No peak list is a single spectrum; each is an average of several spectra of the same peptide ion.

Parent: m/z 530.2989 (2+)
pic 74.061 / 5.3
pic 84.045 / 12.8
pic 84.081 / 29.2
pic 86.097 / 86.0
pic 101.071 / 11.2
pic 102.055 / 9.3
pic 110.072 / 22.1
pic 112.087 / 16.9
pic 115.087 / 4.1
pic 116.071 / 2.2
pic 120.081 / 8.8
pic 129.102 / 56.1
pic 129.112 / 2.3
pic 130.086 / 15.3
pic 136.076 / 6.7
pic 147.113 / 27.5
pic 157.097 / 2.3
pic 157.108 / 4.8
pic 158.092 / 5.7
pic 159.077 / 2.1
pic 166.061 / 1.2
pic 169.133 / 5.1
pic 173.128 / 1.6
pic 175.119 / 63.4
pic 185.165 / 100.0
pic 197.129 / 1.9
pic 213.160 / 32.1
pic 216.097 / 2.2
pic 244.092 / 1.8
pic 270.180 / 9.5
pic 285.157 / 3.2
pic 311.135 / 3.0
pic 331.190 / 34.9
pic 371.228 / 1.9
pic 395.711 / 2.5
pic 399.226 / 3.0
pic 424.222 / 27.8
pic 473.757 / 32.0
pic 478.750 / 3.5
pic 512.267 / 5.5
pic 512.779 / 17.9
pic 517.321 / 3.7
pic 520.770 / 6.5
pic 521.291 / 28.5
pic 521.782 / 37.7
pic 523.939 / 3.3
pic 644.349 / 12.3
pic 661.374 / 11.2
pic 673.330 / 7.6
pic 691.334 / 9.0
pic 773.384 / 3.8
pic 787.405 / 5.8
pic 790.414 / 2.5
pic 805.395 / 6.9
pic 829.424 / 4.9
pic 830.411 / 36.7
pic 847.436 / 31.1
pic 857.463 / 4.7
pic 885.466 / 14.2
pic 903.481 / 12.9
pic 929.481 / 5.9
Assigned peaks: 84.045 (Imm-E-18); 86.097 (Imm-L/I); 102.055 (Imm-E); 112.087 (Imm-R-17); 129.102 (internal VG-28); 129.112 (Imm-R); 157.097 (internal VG); 157.108 (y1-18); 158.092 (y1-17); 175.119 (y1); 185.165 (a2); 213.160 (b2); 244.092 (internal GEG); 270.180 (b3); 331.190 (y6^2+); 371.228 (a4); 395.711 (y7^2+); 399.226 (b4); 424.222 (y8^2+); 473.757 (y9^2+); 517.321 (y4); 521.291 (precursor-18^2+); 521.782 (precursor-17^2+); 644.349 (y6-17); 661.374 (y6); 773.384 (y7-17); 790.414 (y7); 829.424 (y8-18); 830.411 (y8-17); 847.436 (y8); 929.481 (y9-17)
Possible sequences: {"LVGEGSSVRR": "99%"}
Formula: C43H78N16O15; Protein: Transcriptional repressor NrdR (nrdR, P0A8D0); Organism: Escherichia coli; Order not fixed by the main ion series: G5-S6, S7-R9

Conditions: Sample source (organism): Escherichia coli. The experiment used HCD for fragmentation.